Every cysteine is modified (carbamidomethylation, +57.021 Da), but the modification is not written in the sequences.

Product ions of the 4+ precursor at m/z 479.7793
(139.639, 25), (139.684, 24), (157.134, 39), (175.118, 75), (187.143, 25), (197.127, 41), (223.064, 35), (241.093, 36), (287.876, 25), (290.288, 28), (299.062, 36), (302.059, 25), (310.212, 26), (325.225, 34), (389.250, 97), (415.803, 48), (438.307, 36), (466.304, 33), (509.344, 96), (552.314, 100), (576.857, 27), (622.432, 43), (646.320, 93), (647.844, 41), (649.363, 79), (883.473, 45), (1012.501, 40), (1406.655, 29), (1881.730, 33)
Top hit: ALKPVIPGKESFPYTLR [very high]
Modified residues: none
Formula: C91H146N22O23
Precursor error: -2.6 ppm
Matched intensity: 67%
Bonds covered: 8 of 16
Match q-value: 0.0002
Source protein: Polyribonucleotide nucleotidyltransferase (pnp, A0A0K2GJQ2)
Taxon: Nitrospira moscoviensis
Observed mass: 1915.088 Da
Order taken from the database: A1-V5, P7-K9, S11-F12, T15-L16
Fragment annotation:
  175.118 y1
  389.250 y3
  552.314 y4
  649.363 y5
  883.473 y7
  1012.501 y8
  647.844 y11^2+
  509.344 b5
  622.432 b6
  197.127 b4-NH3^2+
  157.134 a2
  310.212 internal PVI
  325.225 internal KPV
  438.307 internal LKPV
  646.320 internal PGKESF

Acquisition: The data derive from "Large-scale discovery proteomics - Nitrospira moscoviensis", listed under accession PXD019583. Sampled organism(s): Nitrospira moscoviensis. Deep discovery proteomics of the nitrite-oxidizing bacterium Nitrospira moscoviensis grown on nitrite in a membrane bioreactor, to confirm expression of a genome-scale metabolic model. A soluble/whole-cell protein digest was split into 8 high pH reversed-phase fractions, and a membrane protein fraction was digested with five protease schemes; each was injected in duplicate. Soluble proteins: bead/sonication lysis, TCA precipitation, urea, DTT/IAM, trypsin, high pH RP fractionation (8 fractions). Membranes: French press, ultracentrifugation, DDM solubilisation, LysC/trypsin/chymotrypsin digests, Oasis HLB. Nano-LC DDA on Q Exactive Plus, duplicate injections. Recorded for this sample: run type: fraction series; strain: M-1; genome: NZ_CP011801.1; material: cells; medium: NOB mineral salts medium with nitrite; setting: membrane bioreactor, steady state; extract: soluble protein fraction, high pH reversed-phase fractionated; fraction: high pH fraction 7. The protease used was trypsin.